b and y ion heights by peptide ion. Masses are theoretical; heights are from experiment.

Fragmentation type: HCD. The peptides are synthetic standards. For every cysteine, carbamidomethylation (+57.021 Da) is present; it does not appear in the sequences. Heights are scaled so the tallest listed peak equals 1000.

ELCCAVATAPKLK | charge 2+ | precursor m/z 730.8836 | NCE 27
147.113 ... 150 "y1"
243.134 ... 130 "b2"
260.197 ... 60 "y2"
388.292 ... 30 "y3"
403.165 ... 200 "b3"
485.345 ... 530 "y4"
556.382 ... 210 "y5"
563.195 ... 40 "b4"
609.820 ... 680 "y11^2+"
634.232 ... 140 "b5"
657.429 ... 350 "y6"
666.362 ... 130 "y12^2+"
728.466 ... 1000 "y7"
733.301 ... 140 "b6"
804.338 ... 60 "b7"
827.535 ... 650 "y8"
898.572 ... 390 "y9"
1058.603 ... 410 "y10"
1218.633 ... 240 "y11"

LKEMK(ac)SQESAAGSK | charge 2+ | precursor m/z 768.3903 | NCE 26
242.186 ... 470 "b2"
291.166 ... 310 "y3"
362.203 ... 110 "y4"
371.229 ... 330 "b3"
502.269 ... 70 "b4"
520.273 ... 250 "y6"
647.801 ... 70 "y12^2+"
672.375 ... 290 "b5"
711.848 ... 520 "y13^2+"
777.374 ... 200 "y8"
864.406 ... 830 "y9"
1016.508 ... 110 "b8"
1034.511 ... 450 "y10"
1165.552 ... 610 "y11"
1174.577 ... 80 "b10"
1245.614 ... 220 "b11"
1294.594 ... 1000 "y12"

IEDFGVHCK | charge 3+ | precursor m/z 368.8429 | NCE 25
147.113 ... 76 "y1"
222.605 ... 94 "y3^2+"
243.134 ... 208 "b2"
272.139 ... 38 "y4^2+"
300.650 ... 226 "y5^2+"
307.143 ... 528 "y2"
358.161 ... 38 "b3"
374.184 ... 924 "y6^2+"
431.697 ... 736 "y7^2+"
444.202 ... 812 "y3"
496.219 ... 830 "y8^2+"
543.271 ... 189 "y4"
562.251 ... 19 "b5"
600.292 ... 1000 "y5"
747.361 ... 302 "y6"
862.388 ... 76 "y7"

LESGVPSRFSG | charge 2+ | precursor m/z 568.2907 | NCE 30
243.134 ... 270 "b2"
325.666 ... 70 "y6^2+"
330.166 ... 40 "b3"
387.187 ... 50 "b4"
486.256 ... 60 "b5"
553.273 ... 20 "y5"
650.326 ... 1000 "y6"
749.394 ... 50 "y7"
806.416 ... 90 "y8"
893.448 ... 580 "y9"
1022.490 ... 70 "y10"

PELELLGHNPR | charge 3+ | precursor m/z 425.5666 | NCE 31
175.119 ... 190 "y1"
227.103 ... 310 "b2"
262.140 ... 210 "y4^2+"
272.172 ... 270 "y2"
290.651 ... 170 "y5^2+"
340.187 ... 120 "b3"
347.193 ... 110 "y6^2+"
386.215 ... 310 "y3"
403.735 ... 110 "y7^2+"
468.257 ... 80 "y8^2+"
469.229 ... 210 "b4"
523.274 ... 210 "y4"
524.799 ... 110 "y9^2+"
580.295 ... 1000 "y5"
582.313 ... 110 "b5"
589.320 ... 70 "y10^2+"
693.379 ... 400 "y6"
806.463 ... 220 "y7"
935.506 ... 120 "y8"

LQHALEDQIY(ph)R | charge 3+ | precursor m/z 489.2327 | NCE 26
175.119 ... 60 "y1"
242.150 ... 30 "b2"
266.120 ... 90 "y3^2+"
282.169 ... 30 "b5^2+"
330.149 ... 40 "y4^2+"
346.690 ... 90 "b6^2+"
379.209 ... 110 "b3"
387.663 ... 40 "y5^2+"
404.203 ... 230 "b7^2+"
418.149 ... 1000 "y2"
450.246 ... 190 "b4"
468.233 ... 120 "b8^2+"
531.233 ... 800 "y3"
563.330 ... 240 "b5"
612.774 ... 70 "y9^2+"
659.291 ... 140 "y4"
692.373 ... 220 "b6"
774.318 ... 190 "y5"
807.400 ... 170 "b7"
903.361 ... 40 "y6"
935.458 ... 230 "b8"

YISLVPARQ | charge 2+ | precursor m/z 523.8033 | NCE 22
147.076 ... 20 "y1"
277.155 ... 380 "b2"
364.187 ... 90 "b3"
385.730 ... 20 "y7^2+"
442.272 ... 10 "y8^2+"
471.267 ... 830 "y4"
477.271 ... 90 "b4"
570.336 ... 240 "y5"
576.339 ... 180 "b5"
683.420 ... 100 "y6"
770.452 ... 1000 "y7"
883.536 ... 20 "y8"

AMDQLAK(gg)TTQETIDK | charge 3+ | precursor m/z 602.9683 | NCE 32
147.113 ... 300 "y1"
203.085 ... 420 "b2"
262.140 ... 600 "y2"
318.112 ... 210 "b3"
367.190 ... 30 "y6^2+"
375.224 ... 210 "y3"
446.170 ... 130 "b4"
468.238 ... 20 "y8^2+"
476.271 ... 380 "y4"
559.254 ... 140 "b5"
589.307 ... 260 "y9^2+"
605.314 ... 370 "y5"
624.825 ... 210 "y10^2+"
630.292 ... 70 "b6"
681.367 ... 180 "y11^2+"
733.373 ... 370 "y6"
773.383 ... 50 "b13^2+"
802.910 ... 80 "y13^2+"
834.420 ... 550 "y7"
872.429 ... 60 "b7"
935.468 ... 1000 "y8"
1177.606 ... 260 "y9"
1248.643 ... 280 "y10"
1361.727 ... 80 "y11"

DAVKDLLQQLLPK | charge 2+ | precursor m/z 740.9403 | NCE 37
147.113 ... 210 "y1"
187.071 ... 160 "b2"
244.166 ... 1000 "y2"
286.140 ... 70 "b3"
357.250 ... 70 "y3"
442.248 ... 40 "b8^2+"
529.262 ... 80 "b5"
642.346 ... 140 "b6"
755.430 ... 170 "b7"
839.535 ... 90 "y7"
883.488 ... 100 "b8"
1011.547 ... 110 "b9"
1067.646 ... 60 "y9"
1124.631 ... 40 "b10"
1195.741 ... 30 "y10"

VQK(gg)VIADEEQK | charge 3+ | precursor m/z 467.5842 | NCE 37
147.113 ... 180 "y1"
228.134 ... 480 "b2"
235.640 ... 100 "b3^2+"
275.171 ... 370 "y2"
404.214 ... 190 "y3"
470.272 ... 590 "b3"
533.257 ... 410 "y4"
569.341 ... 320 "b4"
648.284 ... 580 "y5"
682.425 ... 20 "b5"
719.321 ... 1000 "y6"
832.405 ... 350 "y7"
931.473 ... 100 "y8"

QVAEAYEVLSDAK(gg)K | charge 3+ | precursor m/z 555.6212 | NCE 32
147.113 ... 60 "y1"
228.134 ... 50 "b2"
299.171 ... 40 "b3"
388.219 ... 30 "y6^2+"
389.251 ... 150 "y2"
428.214 ... 20 "b4"
460.288 ... 190 "y3"
499.251 ... 150 "b5"
575.315 ... 250 "y4"
662.347 ... 1000 "y5"
775.431 ... 540 "y6"
791.357 ... 240 "b7"
874.499 ... 160 "y7"
890.425 ... 80 "b8"
1003.509 ... 70 "b9"
1166.605 ... 20 "y9"

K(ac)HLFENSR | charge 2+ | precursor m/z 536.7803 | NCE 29
175.119 ... 50 "y1"
262.151 ... 10 "y2"
308.172 ... 800 "b2"
376.194 ... 100 "y3"
421.256 ... 210 "b3"
451.728 ... 530 "y7^2+"
505.237 ... 130 "y4"
568.324 ... 20 "b4"
652.305 ... 570 "y5"
697.367 ... 40 "b5"
765.389 ... 1000 "y6"
898.442 ... 20 "b7"
902.448 ... 120 "y7"

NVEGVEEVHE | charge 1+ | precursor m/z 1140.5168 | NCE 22
384.188 ... 200 "y3"
400.183 ... 50 "b4"
499.251 ... 110 "b5"
513.230 ... 250 "y4"
628.294 ... 50 "b6"
642.273 ... 260 "y5"
757.336 ... 410 "b7"
798.363 ... 330 "y7"
856.405 ... 810 "b8"
927.405 ... 210 "y8"
993.464 ... 1000 "b9"

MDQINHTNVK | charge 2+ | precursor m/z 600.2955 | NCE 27
147.113 ... 470 "y1"
246.181 ... 180 "y2"
247.075 ... 250 "b2"
360.224 ... 170 "y3"
375.133 ... 750 "b3"
413.233 ... 50 "y7^2+"
461.272 ... 340 "y4"
477.262 ... 650 "y8^2+"
477.709 ... 70 "b8^2+"
488.217 ... 130 "b4"
534.775 ... 730 "y9^2+"
598.331 ... 310 "y5"
602.260 ... 60 "b5"
712.374 ... 1000 "y6"
739.319 ... 180 "b6"
825.458 ... 560 "y7"
840.367 ... 110 "b7"
953.516 ... 200 "y8"
1053.478 ... 430 "b9"
1068.543 ... 240 "y9"